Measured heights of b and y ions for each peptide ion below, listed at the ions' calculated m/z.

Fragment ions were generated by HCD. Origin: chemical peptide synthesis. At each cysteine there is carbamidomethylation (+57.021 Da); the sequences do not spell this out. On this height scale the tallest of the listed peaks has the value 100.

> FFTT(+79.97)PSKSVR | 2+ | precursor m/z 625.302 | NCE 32
175.119 16 y1
295.144 37 b2
337.203 8 y6²⁺
361.219 12 y3
396.192 5 b3
478.234 17 y8²⁺
489.314 7 y4
551.768 19 y9²⁺
673.399 100 y6
955.461 17 y8

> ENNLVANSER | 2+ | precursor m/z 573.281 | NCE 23
175.119 8 y1
244.093 12 b2
358.136 15 b3
391.194 4 y3
471.220 15 b4
505.237 19 y4
570.288 12 b5
576.274 100 y5
675.342 96 y6
788.426 15 y7
902.469 15 y8

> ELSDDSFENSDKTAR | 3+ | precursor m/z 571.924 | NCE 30
175.119 7 y1
243.134 10 b2
246.156 5 y2
339.182 3 y6²⁺
347.204 10 y3
396.204 12 y7²⁺
460.725 18 y8²⁺
475.299 13 y4
534.259 37 y9²⁺
577.775 65 y10²⁺
590.326 6 y5
635.289 75 y11²⁺
677.358 13 y6
684.284 9 b12²⁺
692.802 52 y12²⁺
736.318 100 y13²⁺
791.401 25 y7
792.860 4 y14²⁺
920.443 21 y8
1067.512 7 y9
1154.544 2 y10

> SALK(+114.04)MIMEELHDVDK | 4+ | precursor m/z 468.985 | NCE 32
147.113 32 y1
159.076 52 b2
257.653 11 b4²⁺
262.140 27 y2
272.160 18 b3
307.151 14 y5²⁺
361.208 19 y3
363.693 10 y6²⁺
410.201 4 y10³⁺
428.214 10 y7²⁺
476.235 41 y4
492.735 27 y8²⁺
514.298 22 b4
534.594 4 y12³⁺
558.255 100 y9²⁺
572.288 8 y13³⁺
613.294 67 y5
614.798 28 y10²⁺
645.339 42 b5
680.318 17 y11²⁺
726.378 42 y6
758.423 7 b6
801.387 6 y12²⁺
855.421 49 y7
984.463 62 y8
1115.504 37 y9
1228.588 7 y10

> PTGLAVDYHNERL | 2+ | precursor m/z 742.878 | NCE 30
199.108 31 b2
256.129 48 b3
288.203 11 y2
369.213 41 b4
417.246 7 y3
440.250 51 b5
473.723 8 y7²⁺
523.257 8 y8²⁺
531.289 30 y4
539.319 20 b6
558.775 17 y9²⁺
615.317 10 y10²⁺
643.828 53 y11²⁺
654.346 18 b7
668.347 35 y5
677.331 22 b12²⁺
694.352 48 y12²⁺
831.411 72 y6
946.438 100 y7
954.468 6 b9
1045.506 74 y8
1116.543 98 y9
1229.627 13 y10
1286.649 37 y11
1387.696 18 y12

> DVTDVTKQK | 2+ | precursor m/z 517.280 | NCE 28
147.113 6 y1
215.103 45 b2
275.171 6 y2
302.195 2 y5²⁺
316.150 12 b3
359.708 3 y6²⁺
403.266 7 y3
410.232 76 y7²⁺
431.177 12 b4
459.766 14 y8²⁺
504.314 23 y4
530.246 5 b5
603.382 20 y5
631.293 3 b6
718.409 34 y6
819.457 100 y7
887.447 5 b8

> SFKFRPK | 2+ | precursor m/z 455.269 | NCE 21
147.113 2 y1
235.108 23 b2
244.166 9 y2
338.219 100 y5²⁺
363.203 4 b3
382.216 2 b6²⁺
400.267 11 y3
411.753 24 y6²⁺
510.271 5 b4
547.335 85 y4
666.372 11 b5
675.430 67 y5

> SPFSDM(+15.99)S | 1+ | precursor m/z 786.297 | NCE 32
185.092 78 b2
253.085 71 y2
332.160 100 b3
368.112 31 y3
419.193 43 b4
455.144 31 y4
534.219 90 b5
602.213 19 y5
681.255 39 b6
699.265 51 y6

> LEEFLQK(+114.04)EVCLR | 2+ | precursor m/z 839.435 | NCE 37
175.119 44 y1
243.134 81 b2
372.177 59 b3
448.234 29 y3
547.302 31 y4
676.345 51 y5
918.483 83 y6
1002.525 25 b7
1046.541 100 y7
1159.625 62 y8
1306.694 37 y9
1435.736 27 y10

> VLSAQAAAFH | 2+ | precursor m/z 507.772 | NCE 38
156.077 100 y1
213.160 26 b2
300.192 5 b3
303.145 42 y2
374.182 18 y3
445.219 16 y4
516.257 16 y5
644.315 4 y6
715.352 4 y7
802.384 13 y8
915.468 2 y9

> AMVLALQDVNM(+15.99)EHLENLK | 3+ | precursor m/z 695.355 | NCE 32
147.113 16 y1
203.085 100 b2
260.197 9 y2
302.153 59 b3
374.240 15 y3
377.216 2 y6²⁺
415.237 13 b4
486.274 11 b5
503.282 14 y4
515.255 3 y8²⁺
572.277 9 y9²⁺
599.359 3 b6
616.366 13 y5
621.811 11 y10²⁺
679.324 21 y11²⁺
734.850 37 b13²⁺
743.354 22 y12²⁺
753.425 15 y6
791.392 5 b14²⁺
799.896 34 y13²⁺
835.414 33 y14²⁺
882.468 9 y7
891.956 19 y15²⁺
941.491 7 y16²⁺
1029.503 5 y8
1143.546 18 y9
1242.615 8 y10
1357.642 13 y11
1468.692 3 b13
1485.700 5 y12

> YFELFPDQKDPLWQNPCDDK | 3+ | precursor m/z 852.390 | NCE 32
147.113 8 y1
262.140 21 y2
311.139 87 b2
377.167 11 y3
440.182 82 b3
537.197 6 y4
553.266 24 b4
634.250 100 y5
636.788 9 y10²⁺
700.334 6 b5
748.293 50 y6
758.348 4 y12²⁺
797.387 2 b6
822.378 13 y13²⁺
876.352 27 y7
879.891 4 y14²⁺
928.418 83 y15²⁺
1001.952 35 y16²⁺
1058.494 8 y17²⁺
1062.431 46 y8
1123.015 14 y18²⁺
1175.515 5 y9
1272.568 70 y10
1283.594 7 b10
1387.595 22 y11
1493.731 5 b12
1515.690 5 y12
1643.748 2 y13

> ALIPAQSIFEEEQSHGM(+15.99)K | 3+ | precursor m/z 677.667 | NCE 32
147.113 3 y1
185.128 95 b2
298.213 13 b3
351.170 17 y3
488.229 7 y4
575.261 17 y5
619.261 12 y10²⁺
719.319 6 y12²⁺
783.349 21 y13²⁺
818.867 23 y14²⁺
832.362 18 y7
867.394 100 y15²⁺
923.936 15 y16²⁺
961.404 16 y8
1090.447 23 y9
1237.515 58 y10
1350.599 7 y11
1437.631 27 y12

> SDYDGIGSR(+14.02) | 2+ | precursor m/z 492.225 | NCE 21
189.135 4 y1
203.066 60 b2
276.167 8 y2
333.188 100 y3
366.130 21 b3
391.196 56 y7²⁺
446.272 18 y4
448.709 4 y8²⁺
481.157 26 b4
503.294 82 y5
538.178 11 b5
618.321 92 y6
651.262 20 b6
708.284 2 b7
781.384 82 y7
896.411 4 y8